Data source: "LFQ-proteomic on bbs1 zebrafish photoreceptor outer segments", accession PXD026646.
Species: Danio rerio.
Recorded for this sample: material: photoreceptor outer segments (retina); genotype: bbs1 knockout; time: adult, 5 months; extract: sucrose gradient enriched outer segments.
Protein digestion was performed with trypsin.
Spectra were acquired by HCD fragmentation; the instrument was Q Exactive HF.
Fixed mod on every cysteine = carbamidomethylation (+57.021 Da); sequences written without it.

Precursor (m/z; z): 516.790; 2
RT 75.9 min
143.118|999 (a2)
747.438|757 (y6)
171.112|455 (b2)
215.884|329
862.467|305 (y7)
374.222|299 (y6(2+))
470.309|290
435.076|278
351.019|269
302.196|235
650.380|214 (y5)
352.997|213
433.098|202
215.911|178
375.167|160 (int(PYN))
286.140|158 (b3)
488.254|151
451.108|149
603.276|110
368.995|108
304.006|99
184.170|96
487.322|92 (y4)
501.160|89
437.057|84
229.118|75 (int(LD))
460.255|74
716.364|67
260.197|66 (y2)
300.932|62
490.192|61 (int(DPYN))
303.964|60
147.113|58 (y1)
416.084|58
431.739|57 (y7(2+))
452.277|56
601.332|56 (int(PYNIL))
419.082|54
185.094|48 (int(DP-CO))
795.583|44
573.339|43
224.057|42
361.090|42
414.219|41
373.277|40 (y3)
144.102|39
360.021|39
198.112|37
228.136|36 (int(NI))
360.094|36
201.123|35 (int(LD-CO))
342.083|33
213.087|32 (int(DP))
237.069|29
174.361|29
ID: GLDPYNILK
P(correct): 99%
Mods: none
Chemical formula: C48H77N11O14
Calculated monoisotopic mass: 1031.5651 Da
Share of listed intensity explained: 52%
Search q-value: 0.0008
Protein: Cytochrome c oxidase subunit 5B, mitochondrial (cox5bb, A0AB13A3X0)
Position in protein: 56-64
Organism: Danio rerio
Neutral mass: 1031.565 Da
Residues the ladder does not order: G1-L2